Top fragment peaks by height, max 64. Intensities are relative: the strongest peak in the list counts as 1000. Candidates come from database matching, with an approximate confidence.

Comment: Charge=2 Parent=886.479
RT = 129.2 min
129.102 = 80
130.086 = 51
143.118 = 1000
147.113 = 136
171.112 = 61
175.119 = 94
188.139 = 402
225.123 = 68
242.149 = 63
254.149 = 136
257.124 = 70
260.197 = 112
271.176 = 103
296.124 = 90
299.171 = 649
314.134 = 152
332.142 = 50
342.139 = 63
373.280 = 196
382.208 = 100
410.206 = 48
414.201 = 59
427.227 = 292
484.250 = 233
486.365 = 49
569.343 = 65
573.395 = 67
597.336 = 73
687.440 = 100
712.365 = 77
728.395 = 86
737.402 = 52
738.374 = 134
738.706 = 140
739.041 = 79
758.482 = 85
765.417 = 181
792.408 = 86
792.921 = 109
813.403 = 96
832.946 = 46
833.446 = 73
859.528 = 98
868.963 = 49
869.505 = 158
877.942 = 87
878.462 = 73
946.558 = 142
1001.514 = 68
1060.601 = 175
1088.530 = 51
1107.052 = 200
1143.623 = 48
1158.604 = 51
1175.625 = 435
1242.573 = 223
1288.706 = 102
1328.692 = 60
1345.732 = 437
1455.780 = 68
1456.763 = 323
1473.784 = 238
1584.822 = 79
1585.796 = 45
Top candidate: [+57.0215]-LQQGIDNSTANSILIK - moderate
Neutral mass: 1770.943 Da
Assignments: 147.113: y1; 260.197: y2; 373.280: y3; 486.365: y4; 573.395: y5; 687.440: y6; 758.482: y7; 859.528: y8; 946.558: y9; 1060.601: y10; 1175.625: y11; 1288.706: y12; 1345.732: y13; 1473.784: y14; 737.402: y14^2+; 171.112: b1; 299.171: b2; 427.227: b3; 484.250: b4; 597.336: b5; 712.365: b6; 129.102: y1-18; 130.086: y1-17; 1158.604: y11-17; 1328.692: y13-17; 1455.780: y14-18; 1456.763: y14-17; 728.395: y14-18^2+; 1584.822: y15-17; 792.921: y15-17^2+; 410.206: b3-17; 143.118: a1; 271.176: a2; 569.343: a5; 257.124: internal QQ; 414.201: internal QGID

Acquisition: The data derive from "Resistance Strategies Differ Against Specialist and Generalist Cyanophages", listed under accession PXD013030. Proteins extracted in 2% SDC with sonication, reduced, alkylated and digested twice with trypsin, desalted on C18 tips; label-free reverse-phase nanoLC (180 min gradient) on a Q Exactive Plus, positive mode, top-10 HCD. The protein sample was treated with trypsin for digestion. The data were collected using HCD fragmentation.